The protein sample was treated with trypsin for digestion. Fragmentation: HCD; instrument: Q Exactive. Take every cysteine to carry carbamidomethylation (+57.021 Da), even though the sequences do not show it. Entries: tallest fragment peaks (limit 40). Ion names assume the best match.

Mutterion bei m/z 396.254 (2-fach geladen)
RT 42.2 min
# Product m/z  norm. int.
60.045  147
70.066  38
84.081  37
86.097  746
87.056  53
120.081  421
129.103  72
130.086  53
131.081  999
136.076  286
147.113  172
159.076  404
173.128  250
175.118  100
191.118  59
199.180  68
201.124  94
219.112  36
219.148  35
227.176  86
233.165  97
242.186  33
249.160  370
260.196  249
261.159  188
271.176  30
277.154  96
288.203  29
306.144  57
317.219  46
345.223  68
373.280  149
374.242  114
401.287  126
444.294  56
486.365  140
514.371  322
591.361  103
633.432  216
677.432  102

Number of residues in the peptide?
A total of 7 residues.

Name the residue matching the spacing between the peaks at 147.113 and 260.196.
The gap comes to 113.083. The residue that fits is leucine or isoleucine (L/I), residue mass 113.084.

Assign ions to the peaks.
y1+ +K (147.113) | y2+ +L (260.196) | y3+ +I (373.280) | y4+ +L (486.365) | y5+ +F (633.432) | y5++ (317.219) | b2+ +SA (159.076) | b3+ +F (306.144) | y1-H2O+ (129.103) | y1-NH3+ (130.086) | y2-H2O+ (242.186) | a1+ (60.045) | a2+ (131.081) | AF-CO internal (191.118) | LI-CO internal (199.180) | AF internal (219.112) | LI internal (227.176) | FL-CO internal (233.165) | FL internal (261.159) | FLI internal (374.242) | imm K-NH3 (84.081) | imm L/I (86.097) | imm F (120.081)

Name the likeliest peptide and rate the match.
SAFLILK
Conf.: 99%

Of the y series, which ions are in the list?
y1, y2, y3, y4 and y5.

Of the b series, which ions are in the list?
b2 and b3.

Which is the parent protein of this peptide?
PROP1-like PPR domain-containing protein (PSYICH_LOCUS3063, A0A9P0CKM2), residues 331 to 337.

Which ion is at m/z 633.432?
The signal at m/z 633.432 is annotated y5+: the last 5 residues (FLILK), charge 1+.